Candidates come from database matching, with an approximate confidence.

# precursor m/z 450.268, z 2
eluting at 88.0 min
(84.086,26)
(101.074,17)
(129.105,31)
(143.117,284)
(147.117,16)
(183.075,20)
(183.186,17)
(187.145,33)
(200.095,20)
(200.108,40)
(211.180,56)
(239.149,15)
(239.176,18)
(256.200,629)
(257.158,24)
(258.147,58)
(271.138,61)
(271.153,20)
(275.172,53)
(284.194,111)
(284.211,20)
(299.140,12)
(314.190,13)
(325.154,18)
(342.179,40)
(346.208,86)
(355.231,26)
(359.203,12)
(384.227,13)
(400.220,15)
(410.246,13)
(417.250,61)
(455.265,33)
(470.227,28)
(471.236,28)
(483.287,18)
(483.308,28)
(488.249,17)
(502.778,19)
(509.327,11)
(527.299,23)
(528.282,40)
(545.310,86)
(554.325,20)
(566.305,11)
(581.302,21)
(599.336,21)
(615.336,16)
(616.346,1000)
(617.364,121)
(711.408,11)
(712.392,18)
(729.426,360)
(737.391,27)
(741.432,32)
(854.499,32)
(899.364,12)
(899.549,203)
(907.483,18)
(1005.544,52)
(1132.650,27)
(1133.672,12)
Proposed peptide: [Carbamidomethyl]-LLAQAAQK (confidence 85%)
PTMs: carbamidomethylation on the N-terminus
Formula: C39H70N12O12
Monoisotopic mass: 898.5236 Da
Share of listed intensity explained: 69%
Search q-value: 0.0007
Protein match: Chaperone protein DnaK (dnaK, P55994)
Protein's organism: Helicobacter pylori
Observed mass: 898.521 Da
Residues whose order the peaks leave open: Q7-K8
Labelled peaks:
(84.086,26) unknown
(101.074,17) unknown
(129.105,31) unknown
(143.117,284) a(1)
(147.117,16) unknown
(183.075,20) unknown
(183.186,17) unknown
(187.145,33) unknown
(200.095,20) unknown
(200.108,40) unknown
(211.180,56) unknown
(239.149,15) unknown
(239.176,18) unknown
(256.200,629) a(2)
(257.158,24) unknown
(258.147,58) y(2)-NH3
(271.138,61) unknown
(271.153,20) unknown
(275.172,53) y(2)
(284.194,111) b(2)
(284.211,20) unknown
(299.140,12) unknown
(314.190,13) unknown
(325.154,18) unknown
(342.179,40) AQAA internal
(346.208,86) y(3)
(355.231,26) b(3)
(359.203,12) unknown
(384.227,13) LAQA internal
(400.220,15) y(4)-NH3
(410.246,13) unknown
(417.250,61) y(4)
(455.265,33) unknown
(470.227,28) unknown
(471.236,28) unknown
(483.287,18) b(4)
(483.308,28) unknown
(488.249,17) unknown
(502.778,19) unknown
(509.327,11) unknown
(527.299,23) unknown
(528.282,40) y(5)-NH3
(545.310,86) y(5)
(554.325,20) b(5)
(566.305,11) unknown
(581.302,21) unknown
(599.336,21) unknown
(615.336,16) unknown
(616.346,1000) y(6)
(617.364,121) unknown
(711.408,11) unknown
(712.392,18) y(7)-NH3
(729.426,360) y(7)
(737.391,27) unknown
(741.432,32) unknown
(854.499,32) unknown
(899.364,12) unknown
(899.549,203) unknown
(907.483,18) unknown
(1005.544,52) unknown
(1132.650,27) unknown
(1133.672,12) unknown

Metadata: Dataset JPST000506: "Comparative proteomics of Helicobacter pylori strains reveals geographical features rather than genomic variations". Conditions of this sample: organism: Helicobacter pylori. Protease: trypsin.